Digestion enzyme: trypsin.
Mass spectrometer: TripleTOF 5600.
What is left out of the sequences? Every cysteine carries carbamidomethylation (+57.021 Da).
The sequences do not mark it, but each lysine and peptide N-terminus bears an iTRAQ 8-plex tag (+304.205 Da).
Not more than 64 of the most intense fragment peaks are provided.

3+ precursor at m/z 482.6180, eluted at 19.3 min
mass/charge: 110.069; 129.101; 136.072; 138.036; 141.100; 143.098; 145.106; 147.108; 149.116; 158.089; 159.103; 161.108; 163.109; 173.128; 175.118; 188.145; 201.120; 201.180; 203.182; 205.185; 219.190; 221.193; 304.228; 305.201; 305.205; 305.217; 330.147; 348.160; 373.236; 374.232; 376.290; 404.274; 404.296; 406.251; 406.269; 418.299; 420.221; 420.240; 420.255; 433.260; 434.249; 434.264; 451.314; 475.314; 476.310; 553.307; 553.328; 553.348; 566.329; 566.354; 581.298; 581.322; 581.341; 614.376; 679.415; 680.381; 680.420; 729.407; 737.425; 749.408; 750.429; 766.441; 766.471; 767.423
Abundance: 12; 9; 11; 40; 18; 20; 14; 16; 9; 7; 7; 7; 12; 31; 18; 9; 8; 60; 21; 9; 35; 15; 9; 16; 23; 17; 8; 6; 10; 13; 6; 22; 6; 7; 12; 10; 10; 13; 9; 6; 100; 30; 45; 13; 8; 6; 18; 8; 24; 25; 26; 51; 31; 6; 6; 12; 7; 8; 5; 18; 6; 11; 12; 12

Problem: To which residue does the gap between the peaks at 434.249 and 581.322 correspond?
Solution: Gap: 147.073 | Match: phenylalanine (F) | Residue mass: 147.068

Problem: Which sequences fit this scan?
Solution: EFVSLDK, 99%

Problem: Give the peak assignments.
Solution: 406.25 a1, 433.26 y5++, 434.25 b1, 451.31 y1, 553.33 a2, 566.35 y2, 581.32 b2, 679.42 y3, 680.38 b3, 749.41 b4-H2O, 766.47 y4, 767.42 b4

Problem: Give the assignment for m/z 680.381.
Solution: The annotation at m/z 680.381 is b3, which stands for the first 3 residues (EFV), charge 1+.

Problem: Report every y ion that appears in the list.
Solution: y1, y2, y3, y4 and y5.

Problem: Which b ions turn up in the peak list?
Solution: b1, b2, b3 and b4.